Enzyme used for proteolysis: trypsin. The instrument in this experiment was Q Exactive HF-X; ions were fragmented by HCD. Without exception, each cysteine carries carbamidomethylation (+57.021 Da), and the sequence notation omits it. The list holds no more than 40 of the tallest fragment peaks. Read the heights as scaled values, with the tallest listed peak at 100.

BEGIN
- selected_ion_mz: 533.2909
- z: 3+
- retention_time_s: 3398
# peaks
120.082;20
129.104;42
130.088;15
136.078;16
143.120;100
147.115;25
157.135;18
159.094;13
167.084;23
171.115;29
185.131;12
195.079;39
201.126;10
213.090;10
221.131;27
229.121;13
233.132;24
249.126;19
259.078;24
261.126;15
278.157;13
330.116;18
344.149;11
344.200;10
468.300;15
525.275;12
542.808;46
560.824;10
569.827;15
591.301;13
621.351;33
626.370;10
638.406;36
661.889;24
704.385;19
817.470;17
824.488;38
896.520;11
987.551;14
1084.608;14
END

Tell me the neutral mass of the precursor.
Neutral mass: 1596.851 Da; formula: (m/z − 1.00728) × 3.

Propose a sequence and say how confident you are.
* GLLDDPYWGIHALK (0.99)

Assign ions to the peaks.
129.104: y(1)-18, 130.088: y(1)-17, 136.078: immonium Y, 143.120: a(2), 147.115: y(1), 157.135: int(AL-28), 159.094: immonium W, 171.115: b(2), 185.131: int(AL), 201.126: int(LD-28), 213.090: int(DP), 229.121: int(LD), 233.132: int(PY-28), 261.126: int(PY), 344.149: int(LDD), 468.300: y(4), 542.808: y(9)^2, 638.406: y(6), 824.488: y(7), 987.551: y(8), 1084.608: y(9)

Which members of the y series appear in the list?
y1, y4, y6, y7, y8 and y9.

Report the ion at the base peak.
The signal at m/z 143.120 is annotated a(2): the first 2 residues (GL), charge 1+, minus CO.

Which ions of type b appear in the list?
b2.

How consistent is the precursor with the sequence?
The calculated value is m/z 533.2840, and the resulting error is +13.0 ppm.